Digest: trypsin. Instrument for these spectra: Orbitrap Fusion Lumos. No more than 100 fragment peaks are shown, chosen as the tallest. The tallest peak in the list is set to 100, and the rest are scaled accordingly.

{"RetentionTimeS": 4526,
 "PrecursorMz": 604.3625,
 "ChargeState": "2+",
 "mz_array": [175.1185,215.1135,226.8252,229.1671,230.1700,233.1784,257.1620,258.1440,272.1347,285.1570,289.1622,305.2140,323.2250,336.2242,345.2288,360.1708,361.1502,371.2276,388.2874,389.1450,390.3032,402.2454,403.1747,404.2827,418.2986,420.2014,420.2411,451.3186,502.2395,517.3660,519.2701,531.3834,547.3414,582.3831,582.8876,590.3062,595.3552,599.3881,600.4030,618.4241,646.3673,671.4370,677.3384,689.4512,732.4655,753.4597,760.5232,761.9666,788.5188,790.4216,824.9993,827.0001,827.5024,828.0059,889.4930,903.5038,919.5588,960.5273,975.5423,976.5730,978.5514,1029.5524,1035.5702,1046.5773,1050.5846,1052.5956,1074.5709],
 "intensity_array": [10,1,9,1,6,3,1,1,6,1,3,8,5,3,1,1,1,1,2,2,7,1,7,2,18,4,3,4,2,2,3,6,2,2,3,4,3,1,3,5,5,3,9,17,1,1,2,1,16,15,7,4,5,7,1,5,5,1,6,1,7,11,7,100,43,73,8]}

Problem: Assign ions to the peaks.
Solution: y1 at 175.12, y3 at 289.16, y4 at 420.20, y5 at 519.27, y6 at 590.31, y7 at 677.34, y8 at 790.42, b1 at 418.30, b2 at 531.38, b4 at 689.45, b5 at 788.52, b6 at 919.56, b7 at 976.57, y2-NH3 at 215.11, y3-NH3 at 272.13, y4-NH3 at 403.17, y5-NH3 at 502.24, b3-H2O at 600.40, b4-H2O at 671.44, a1 at 390.30, a5 at 760.52, prec-H2O^2 at 595.36, internal-SAV at 258.14, internal-ISAV at 371.23, whole tag at 305.21

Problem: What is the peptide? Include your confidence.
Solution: (+304.21)-LISAVMGGR [0.99]

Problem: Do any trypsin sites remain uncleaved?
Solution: No missed cleavages.

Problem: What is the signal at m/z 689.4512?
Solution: mz=689.4512; ion=b4; description=the first 4 residues (LISA), charge 1+

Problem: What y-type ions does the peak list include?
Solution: y1, y3, y4, y5, y6, y7 and y8.

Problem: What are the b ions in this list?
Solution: b1, b2, b4, b5, b6 and b7.